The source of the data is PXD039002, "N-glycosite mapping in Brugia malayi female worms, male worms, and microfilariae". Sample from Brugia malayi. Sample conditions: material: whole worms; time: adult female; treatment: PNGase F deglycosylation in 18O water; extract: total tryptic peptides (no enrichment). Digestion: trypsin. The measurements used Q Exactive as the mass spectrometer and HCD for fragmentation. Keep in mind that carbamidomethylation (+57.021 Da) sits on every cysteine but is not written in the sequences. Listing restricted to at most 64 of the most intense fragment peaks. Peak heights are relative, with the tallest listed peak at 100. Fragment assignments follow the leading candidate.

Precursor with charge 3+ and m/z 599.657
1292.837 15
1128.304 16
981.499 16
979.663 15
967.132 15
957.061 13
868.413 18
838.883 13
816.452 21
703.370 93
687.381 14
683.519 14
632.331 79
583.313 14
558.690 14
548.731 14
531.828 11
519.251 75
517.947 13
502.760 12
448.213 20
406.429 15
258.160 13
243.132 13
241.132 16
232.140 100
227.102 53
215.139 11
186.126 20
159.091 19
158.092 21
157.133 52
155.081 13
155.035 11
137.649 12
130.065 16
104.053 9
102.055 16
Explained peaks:
y_2 232.140
y_4 448.213
y_5 519.251
y_6 632.331
y_7 703.370
y_8 816.452
b_8 868.413
b_9 981.499
y_1-NH3 158.092
a_2 258.160
internal-GP 155.081
internal-EI-CO 215.139
internal-PE 227.102
internal-EI 243.132
immonium E 102.055
immonium W 159.091
Proposed sequence: WVGGPEIELIAIATDGR
ID confidence: 90%
Formula: C81H129N21O25; Theoretical neutral mass: 1795.9468 Da; Intensity explained: 63%; Cleavages seen: 7 of 16; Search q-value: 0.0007; From protein: T-complex protein 1 subunit epsilon (Bma-cct-5, A0A4E9F855); Species: Brugia malayi